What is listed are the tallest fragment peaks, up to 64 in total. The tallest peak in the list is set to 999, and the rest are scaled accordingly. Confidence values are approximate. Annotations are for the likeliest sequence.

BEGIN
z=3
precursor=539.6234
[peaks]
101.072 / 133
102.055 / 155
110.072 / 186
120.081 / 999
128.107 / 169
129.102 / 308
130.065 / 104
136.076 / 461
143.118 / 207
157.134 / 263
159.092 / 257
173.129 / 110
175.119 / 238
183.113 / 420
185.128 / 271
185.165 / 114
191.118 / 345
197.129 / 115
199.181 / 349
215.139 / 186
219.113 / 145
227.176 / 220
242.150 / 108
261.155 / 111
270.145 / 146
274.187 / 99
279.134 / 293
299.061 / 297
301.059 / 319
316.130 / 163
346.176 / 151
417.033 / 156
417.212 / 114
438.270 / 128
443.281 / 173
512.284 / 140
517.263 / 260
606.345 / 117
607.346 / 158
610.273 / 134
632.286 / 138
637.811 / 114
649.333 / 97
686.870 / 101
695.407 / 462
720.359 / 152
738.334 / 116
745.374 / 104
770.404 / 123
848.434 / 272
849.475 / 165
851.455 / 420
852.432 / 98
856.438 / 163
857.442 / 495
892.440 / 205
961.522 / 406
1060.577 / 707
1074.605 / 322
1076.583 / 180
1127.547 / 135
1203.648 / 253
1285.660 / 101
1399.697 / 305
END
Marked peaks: y8 (961.522), y9 (1074.605), y7 (848.434), y1 (185.128), W immonium (159.092), y10 (1203.648), H immonium (110.072), E immonium (102.055), y4 (512.284), Q immonium (101.072), y5 (649.333)
Likeliest peptide: LNWEIIQAHQQAR(+10.01) [99%]
Bonds covered: 7 of 12 | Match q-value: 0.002

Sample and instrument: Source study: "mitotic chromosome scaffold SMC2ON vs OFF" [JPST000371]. Sample species: Gallus gallus. Sample details: material: mitotic chromosome scaffold; silac mix: SMC2 on versus SMC2 off. Proteolysis: trypsin. Instrument: LTQ Orbitrap Velos.